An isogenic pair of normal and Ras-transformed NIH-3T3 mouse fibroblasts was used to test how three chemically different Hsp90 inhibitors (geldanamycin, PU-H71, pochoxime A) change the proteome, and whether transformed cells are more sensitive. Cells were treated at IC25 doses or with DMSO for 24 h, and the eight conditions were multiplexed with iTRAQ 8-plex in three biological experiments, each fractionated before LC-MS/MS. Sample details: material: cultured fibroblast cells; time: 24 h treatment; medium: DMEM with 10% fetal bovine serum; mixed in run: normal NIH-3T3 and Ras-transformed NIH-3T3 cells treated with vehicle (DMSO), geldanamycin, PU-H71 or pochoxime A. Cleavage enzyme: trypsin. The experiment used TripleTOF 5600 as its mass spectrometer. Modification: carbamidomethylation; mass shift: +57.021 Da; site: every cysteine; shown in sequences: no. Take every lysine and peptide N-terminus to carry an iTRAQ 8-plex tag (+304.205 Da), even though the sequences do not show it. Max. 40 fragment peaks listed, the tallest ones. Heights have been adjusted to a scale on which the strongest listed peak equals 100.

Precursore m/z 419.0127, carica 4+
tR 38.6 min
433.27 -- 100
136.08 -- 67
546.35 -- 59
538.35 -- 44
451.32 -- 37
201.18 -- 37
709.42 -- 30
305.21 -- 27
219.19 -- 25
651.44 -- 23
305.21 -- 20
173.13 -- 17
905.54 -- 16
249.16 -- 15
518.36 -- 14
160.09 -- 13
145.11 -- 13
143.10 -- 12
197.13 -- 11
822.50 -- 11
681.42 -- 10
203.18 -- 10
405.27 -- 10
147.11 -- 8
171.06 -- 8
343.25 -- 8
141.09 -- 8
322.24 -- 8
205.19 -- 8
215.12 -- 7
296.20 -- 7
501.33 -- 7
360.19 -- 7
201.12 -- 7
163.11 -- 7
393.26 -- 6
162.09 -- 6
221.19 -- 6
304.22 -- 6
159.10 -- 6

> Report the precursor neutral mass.
1672.022 Da; that is (m/z − 1.00728) times 4.

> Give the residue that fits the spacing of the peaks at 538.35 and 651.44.
Measured gap 113.09 versus residue mass 113.08: a match to leucine or isoleucine (L/I).

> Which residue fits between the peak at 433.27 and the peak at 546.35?
Here the gap is 113.08, a match for leucine or isoleucine (L/I) with its residue mass of 113.08.

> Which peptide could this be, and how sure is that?
1. QLYLTVLSK (confident)

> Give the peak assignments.
imm Y 136.08
internal-TV 201.12
tag ion 305.21
a1 405.27
b1 433.27
y1 451.32
a2 518.36
y2 538.35
b2 546.35
y3 651.44
a3 681.42
b3 709.42
b4 822.50
b5-H2O 905.54

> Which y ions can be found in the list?
y1, y2 and y3.